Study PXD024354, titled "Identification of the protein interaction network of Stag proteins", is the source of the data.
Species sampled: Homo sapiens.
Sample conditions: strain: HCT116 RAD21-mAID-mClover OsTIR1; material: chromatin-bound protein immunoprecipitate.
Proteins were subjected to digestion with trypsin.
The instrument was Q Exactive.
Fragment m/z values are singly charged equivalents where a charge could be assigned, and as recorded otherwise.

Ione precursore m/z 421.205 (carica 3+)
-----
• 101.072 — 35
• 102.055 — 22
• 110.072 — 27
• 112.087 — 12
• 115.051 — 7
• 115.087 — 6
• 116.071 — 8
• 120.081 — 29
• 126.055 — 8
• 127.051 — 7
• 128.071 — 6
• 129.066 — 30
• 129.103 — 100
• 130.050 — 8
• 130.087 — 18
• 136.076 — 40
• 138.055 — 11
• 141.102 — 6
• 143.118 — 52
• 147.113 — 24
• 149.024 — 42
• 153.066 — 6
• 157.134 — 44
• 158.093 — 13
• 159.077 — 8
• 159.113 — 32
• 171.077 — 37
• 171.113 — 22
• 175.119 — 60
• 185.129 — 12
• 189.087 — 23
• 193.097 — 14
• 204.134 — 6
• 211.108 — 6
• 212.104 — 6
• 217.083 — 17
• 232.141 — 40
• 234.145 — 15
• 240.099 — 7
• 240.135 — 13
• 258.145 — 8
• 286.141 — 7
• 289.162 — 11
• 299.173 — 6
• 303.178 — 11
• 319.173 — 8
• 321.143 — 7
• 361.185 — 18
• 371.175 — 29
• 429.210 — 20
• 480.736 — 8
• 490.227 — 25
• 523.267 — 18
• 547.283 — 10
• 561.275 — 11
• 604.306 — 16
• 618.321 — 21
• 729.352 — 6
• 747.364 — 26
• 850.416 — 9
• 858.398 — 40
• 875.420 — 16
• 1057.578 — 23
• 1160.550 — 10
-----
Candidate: TDGLQEKEEGR
Conf.: high, 99%
Modifications: none; Formula: C50H84N16O22; Theoretical neutral mass: 1260.5946 Da; Share of listed intensity explained: 35%; Backbone bonds with an ion: 9 of 10; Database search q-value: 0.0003; Source protein: Ankyrin repeat domain-containing protein 11 (ANKRD11, Q6UB99); Residues: 1146-1156; Taxon: Homo sapiens; Observed mass: 1260.593 Da; Order taken from the database: G3-L4
Fragment ions: {"Imm-Q": 101.072, "Imm-E": 102.055, "Imm-R-NH3": 112.087, "y1-NH3": 158.093, "y1": 175.119, "a2": 189.087, "b2": 217.083, "y2": 232.141, "int(DGL)": 286.141, "int(GLQ)": 299.173, "y3": 361.185, "y7-H2O^2": 429.210, "y4": 490.227, "y9^2": 523.267, "y5": 618.321, "y6-H2O": 729.352, "y6": 747.364, "y7-NH3": 858.398, "y7": 875.420, "y10": 1160.550}